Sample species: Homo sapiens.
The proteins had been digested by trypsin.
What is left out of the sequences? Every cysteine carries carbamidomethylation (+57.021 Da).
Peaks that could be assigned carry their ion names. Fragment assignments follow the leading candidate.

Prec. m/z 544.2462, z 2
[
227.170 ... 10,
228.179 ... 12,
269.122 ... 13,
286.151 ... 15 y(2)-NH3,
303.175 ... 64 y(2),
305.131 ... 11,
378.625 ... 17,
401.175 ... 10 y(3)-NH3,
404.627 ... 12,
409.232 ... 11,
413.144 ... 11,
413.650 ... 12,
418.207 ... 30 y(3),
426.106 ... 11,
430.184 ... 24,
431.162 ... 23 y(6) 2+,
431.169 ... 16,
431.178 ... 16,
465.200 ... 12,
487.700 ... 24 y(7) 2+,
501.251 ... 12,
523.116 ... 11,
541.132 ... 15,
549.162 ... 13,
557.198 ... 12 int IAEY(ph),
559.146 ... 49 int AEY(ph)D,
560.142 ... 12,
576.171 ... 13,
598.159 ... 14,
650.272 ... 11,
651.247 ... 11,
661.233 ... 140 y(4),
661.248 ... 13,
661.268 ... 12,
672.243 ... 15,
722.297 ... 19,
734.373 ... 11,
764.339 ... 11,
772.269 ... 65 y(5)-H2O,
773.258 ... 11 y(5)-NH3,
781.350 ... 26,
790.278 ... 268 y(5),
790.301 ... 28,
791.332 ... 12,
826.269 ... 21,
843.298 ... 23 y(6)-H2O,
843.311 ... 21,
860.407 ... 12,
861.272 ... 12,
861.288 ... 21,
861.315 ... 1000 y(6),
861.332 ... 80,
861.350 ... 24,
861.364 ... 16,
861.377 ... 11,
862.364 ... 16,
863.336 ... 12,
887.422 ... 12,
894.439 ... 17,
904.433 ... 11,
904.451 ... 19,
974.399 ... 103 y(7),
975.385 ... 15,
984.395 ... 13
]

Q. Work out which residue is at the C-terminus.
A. Arginine (R).

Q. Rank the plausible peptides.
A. LIAEY(ph)DQR
Certainty: 0.99
Competing matches: none

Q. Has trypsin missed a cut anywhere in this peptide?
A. No.

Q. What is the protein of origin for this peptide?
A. RNA polymerase II elongation factor ELL (ELL, P55199), residues 608 to 615.

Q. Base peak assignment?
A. That peak, m/z 861.315, is y(6): the last 6 residues (AEYDQR), charge 1+.

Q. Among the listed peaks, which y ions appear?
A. y2, y3, y4, y5, y6 and y7.